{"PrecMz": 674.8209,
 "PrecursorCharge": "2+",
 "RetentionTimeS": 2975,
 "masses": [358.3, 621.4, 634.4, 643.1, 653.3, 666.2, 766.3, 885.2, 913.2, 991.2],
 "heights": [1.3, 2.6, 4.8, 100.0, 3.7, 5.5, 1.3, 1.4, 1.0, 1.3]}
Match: [TMT6plex]-QTFC[Carbamidomethyl]FM[Oxidation]NR - 0.90
Elemental formula: C55[13C]4H90N15[15N]O16S2 | Theoretical neutral mass: 1347.6267 Da | Precursor error: +0.4 ppm | Matched intensity: 1% | From protein: Actin filament-associated protein 1 (AFAP1, Q8N556) | Location: 468-475 | Protein's organism: Homo sapiens | Neutral mass: 1347.627 Da
Fragment annotation: 766.3 [b4+]

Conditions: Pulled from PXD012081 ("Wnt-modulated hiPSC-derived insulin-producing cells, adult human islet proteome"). In terms of species, the sample is from Homo sapiens. Sample details: run type: fraction series; material: hiPSC-derived pancreatic endocrine cells and adult pancreatic islets (mixed in TMT pool); extract: basic pH reversed-phase peptide fraction. Enzyme used for proteolysis: trypsin. MS2 spectra: CID, acquired on Orbitrap Fusion. Fragments were measured at unit resolution, so match them within 0.5 m/z.